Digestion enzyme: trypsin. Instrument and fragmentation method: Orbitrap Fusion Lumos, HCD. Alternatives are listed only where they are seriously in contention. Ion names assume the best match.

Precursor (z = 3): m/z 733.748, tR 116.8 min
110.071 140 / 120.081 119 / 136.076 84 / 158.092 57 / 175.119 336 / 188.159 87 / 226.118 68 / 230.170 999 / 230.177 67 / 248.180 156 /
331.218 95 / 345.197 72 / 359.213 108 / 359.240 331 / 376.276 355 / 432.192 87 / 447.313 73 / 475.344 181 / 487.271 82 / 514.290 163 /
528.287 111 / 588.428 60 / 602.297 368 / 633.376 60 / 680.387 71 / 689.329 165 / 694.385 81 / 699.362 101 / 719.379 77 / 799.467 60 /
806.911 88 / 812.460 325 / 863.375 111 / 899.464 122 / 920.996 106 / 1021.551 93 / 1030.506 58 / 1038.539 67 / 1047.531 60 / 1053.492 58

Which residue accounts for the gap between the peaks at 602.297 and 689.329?
Observed difference: 87.032. Matching residue: serine (S). Residue mass: 87.032.

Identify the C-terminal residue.
Residue: arginine (R).

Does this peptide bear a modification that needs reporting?
Yes (a TMT 6/10/11-plex tag on the N-terminus and a TMT 6/10/11-plex tag on K8).

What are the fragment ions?
175.119 → y1
359.240 → y3
812.460 → y8
799.467 → y13++
359.213 → b1
487.271 → b2
602.297 → b3
689.329 → b4
899.464 → b6
1030.506 → b7
694.385 → b8++
920.996 → b13++
158.092 → y1-NH3
331.218 → a1
226.118 → internal-PGA
230.170 → tag ion

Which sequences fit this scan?
[TMT6plex]-EQDSPLMK[TMT6plex]PGALDAIR
Assignment confidence: firm

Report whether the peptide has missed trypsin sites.
No, none.

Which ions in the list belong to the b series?
b1, b2, b3, b4, b6, b7, b8 and b13.

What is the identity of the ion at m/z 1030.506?
The ion b7 gives the peak at m/z 1030.506; it corresponds to the first 7 residues (EQDSPLM), charge 1+.

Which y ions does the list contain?
y1, y3, y8 and y13.